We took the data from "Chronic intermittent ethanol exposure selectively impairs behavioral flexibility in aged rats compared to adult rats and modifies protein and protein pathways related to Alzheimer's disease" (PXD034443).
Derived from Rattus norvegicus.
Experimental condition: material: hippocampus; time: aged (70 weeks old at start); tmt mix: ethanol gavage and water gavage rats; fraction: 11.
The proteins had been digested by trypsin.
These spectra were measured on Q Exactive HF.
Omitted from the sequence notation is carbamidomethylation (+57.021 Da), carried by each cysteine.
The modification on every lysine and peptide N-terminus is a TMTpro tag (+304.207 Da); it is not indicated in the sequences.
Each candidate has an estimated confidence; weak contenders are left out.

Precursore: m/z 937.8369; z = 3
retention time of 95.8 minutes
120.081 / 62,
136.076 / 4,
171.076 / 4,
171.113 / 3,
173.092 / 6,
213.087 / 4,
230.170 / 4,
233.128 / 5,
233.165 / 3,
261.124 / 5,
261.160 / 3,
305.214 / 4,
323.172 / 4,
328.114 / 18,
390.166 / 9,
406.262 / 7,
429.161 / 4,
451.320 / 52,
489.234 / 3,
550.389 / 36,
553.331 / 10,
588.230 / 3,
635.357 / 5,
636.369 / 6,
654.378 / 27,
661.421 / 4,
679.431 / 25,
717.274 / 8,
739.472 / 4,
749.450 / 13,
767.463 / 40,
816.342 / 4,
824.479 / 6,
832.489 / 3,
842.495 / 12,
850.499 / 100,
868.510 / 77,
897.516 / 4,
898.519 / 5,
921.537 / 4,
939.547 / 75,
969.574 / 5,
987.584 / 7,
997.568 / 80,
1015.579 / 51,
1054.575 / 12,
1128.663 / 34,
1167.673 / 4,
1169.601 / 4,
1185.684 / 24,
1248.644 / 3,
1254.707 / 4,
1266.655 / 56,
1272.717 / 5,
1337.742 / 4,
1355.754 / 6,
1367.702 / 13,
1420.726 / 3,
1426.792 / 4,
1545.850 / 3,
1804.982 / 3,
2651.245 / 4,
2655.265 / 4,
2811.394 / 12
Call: TFTLTFLGSTATPDDPYEVK 0.99
Modified residues: only the fixed ones | Monoisotopic mass: 2810.4875 Da | Precursor error: +0.5 ppm | Cleavages seen: 18 of 19 | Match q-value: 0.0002 | Source protein: N-acyl-aromatic-L-amino acid amidohydrolase (carboxylate-forming) (Acy3, Q5M876) | Residues: 72-91 | Organism: Rattus norvegicus | Observed mass: 2810.489 Da
Peak labels: 120.08 Imm-F, 136.08 Imm-Y, 171.11 internal-LG, 173.09 internal-TA, 213.09 internal-PD, 233.13 internal-PY-CO, 233.17 internal-FL-CO, 261.12 internal-PY, 261.16 internal-FL, 305.21 whole tag, 328.11 internal-PDD, 390.17 internal-PYE, 406.26 b1, 429.16 internal-TPDD, 451.32 y1, 489.23 internal-PYEV, 550.39 y2, 553.33 b2, 588.23 internal-PDDPY, 636.37 b3-H2O, 654.38 b3, 661.42 y3-H2O, 679.43 y3, 717.27 internal-PDDPYE, 739.47 a4, 749.45 b4-H2O, 767.46 b4, 824.48 y4-H2O, 842.50 y4, 850.50 b5-H2O, 868.51 b5, 921.54 y5-H2O, 939.55 y5, 987.58 a6, 997.57 b6-H2O, 1015.58 b6, 1054.58 y6, 1128.66 b7, 1167.67 b8-H2O, 1169.60 y7, 1185.68 b8, 1248.64 y8-H2O, 1254.71 b9-H2O, 1266.66 y8, 1272.72 b9, 1355.75 b10-H2O, 1367.70 y9, 1420.73 y10-H2O, 1426.79 b11-H2O, 1545.85 b12